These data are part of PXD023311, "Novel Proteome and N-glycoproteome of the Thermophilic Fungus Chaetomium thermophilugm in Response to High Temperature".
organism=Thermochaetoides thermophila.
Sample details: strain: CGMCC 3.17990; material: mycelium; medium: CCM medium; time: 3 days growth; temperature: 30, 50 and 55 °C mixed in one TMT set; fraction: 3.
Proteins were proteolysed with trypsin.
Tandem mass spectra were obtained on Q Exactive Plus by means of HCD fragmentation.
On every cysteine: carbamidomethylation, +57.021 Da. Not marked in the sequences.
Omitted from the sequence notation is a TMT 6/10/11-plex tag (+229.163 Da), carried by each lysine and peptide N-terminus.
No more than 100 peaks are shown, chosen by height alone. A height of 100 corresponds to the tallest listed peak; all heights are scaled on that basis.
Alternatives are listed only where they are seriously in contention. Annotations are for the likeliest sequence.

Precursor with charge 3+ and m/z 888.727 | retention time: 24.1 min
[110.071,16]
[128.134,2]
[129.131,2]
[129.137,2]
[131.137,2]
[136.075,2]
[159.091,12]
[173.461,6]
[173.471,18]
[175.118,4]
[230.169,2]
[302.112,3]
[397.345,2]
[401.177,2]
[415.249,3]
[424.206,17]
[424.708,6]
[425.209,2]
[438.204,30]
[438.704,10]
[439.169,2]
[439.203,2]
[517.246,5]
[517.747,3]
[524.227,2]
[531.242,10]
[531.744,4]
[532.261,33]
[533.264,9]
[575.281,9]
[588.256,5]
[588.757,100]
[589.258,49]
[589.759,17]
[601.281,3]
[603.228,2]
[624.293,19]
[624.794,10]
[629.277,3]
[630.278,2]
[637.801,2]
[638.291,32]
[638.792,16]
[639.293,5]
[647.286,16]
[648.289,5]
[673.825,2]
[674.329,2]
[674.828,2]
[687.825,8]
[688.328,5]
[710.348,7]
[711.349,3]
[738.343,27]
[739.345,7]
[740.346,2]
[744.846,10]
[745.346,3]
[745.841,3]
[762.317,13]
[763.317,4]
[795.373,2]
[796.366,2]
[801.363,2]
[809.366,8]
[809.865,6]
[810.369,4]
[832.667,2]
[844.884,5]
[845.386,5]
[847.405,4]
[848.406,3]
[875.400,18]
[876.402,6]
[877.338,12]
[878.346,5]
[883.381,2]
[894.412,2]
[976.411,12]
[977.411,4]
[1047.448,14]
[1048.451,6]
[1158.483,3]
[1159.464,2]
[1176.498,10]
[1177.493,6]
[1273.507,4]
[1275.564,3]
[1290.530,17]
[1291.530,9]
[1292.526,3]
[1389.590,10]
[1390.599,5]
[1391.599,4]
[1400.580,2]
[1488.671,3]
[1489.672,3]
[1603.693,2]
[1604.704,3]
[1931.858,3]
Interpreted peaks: y1 at 175.12 | y4 at 532.26 | y5 at 647.29 | y6 at 762.32 | y7 at 877.34 | y7^2+ at 439.17 | y8 at 976.41 | y9 at 1047.45 | y9^2+ at 524.23 | y11 at 1290.53 | y12 at 1389.59 | y14 at 1603.69 | b2 at 415.25 | b3 at 575.28 | b4 at 738.34 | b5 at 875.40 | b5^2+ at 438.20 | b6^2+ at 531.24 | b7 at 1176.50 | b7^2+ at 588.76 | b8 at 1275.56 | b8^2+ at 638.29 | b9^2+ at 687.83 | b10 at 1488.67 | b10^2+ at 744.85 | b11^2+ at 809.37 | b12^2+ at 844.88 | b13^2+ at 894.41 | y11-NH3 at 1273.51 | b7-H2O at 1158.48 | b8-H2O^2+ at 629.28 | a4 at 710.35 | a5 at 847.41 | internal WD at 302.11 | internal WDV at 401.18 | Imm-H at 110.07 | Imm-Y at 136.08 | Imm-W at 159.09 | whole tag at 230.17 | reporter at 128.13 | reporter at 129.13 | reporter at 129.14 | reporter at 131.14 | b5^2+ 13C at 438.70 | b5^2+ 13C2 at 439.20 | b6^2+ 13C at 531.74 | y4 13C at 533.26 | b7^2+ 13C at 589.26 | b7^2+ 13C2 at 589.76 | b8^2+ 13C at 638.79 | b8^2+ 13C2 at 639.29 | y5 13C at 648.29 | b9^2+ 13C at 688.33 | a4 13C at 711.35 | b4 13C at 739.35 | b4 13C2 at 740.35 | b10^2+ 13C at 745.35 | b10^2+ 13C2 at 745.84 | y6 13C at 763.32 | b11^2+ 13C at 809.87 | b11^2+ 13C2 at 810.37 | b12^2+ 13C at 845.39 | a5 13C at 848.41 | b5 13C at 876.40 | y7 13C at 878.35 | y8 13C at 977.41 | y9 13C at 1048.45 | b7 13C at 1177.49 | y11 13C at 1291.53 | y11 13C2 at 1292.53 | y12 13C at 1390.60 | y12 13C2 at 1391.60 | b10 13C at 1489.67 | y14 13C at 1604.70
Likeliest peptide: GQCYHWDVVNEAVDDN(+0.98)GNWR
Confidence in the match: 99%
PTMs: deamidation on N16
Intensity explained: 85%
Bond coverage: 16 of 19
Source protein: Beta-xylanase (CTHT_0050050, G0SBF1)
Location: 140-159
Organism: Chaetomium thermophilum
Neutral mass: 2663.159 Da
Stretches of unproven order: G1-Q2, G17-W19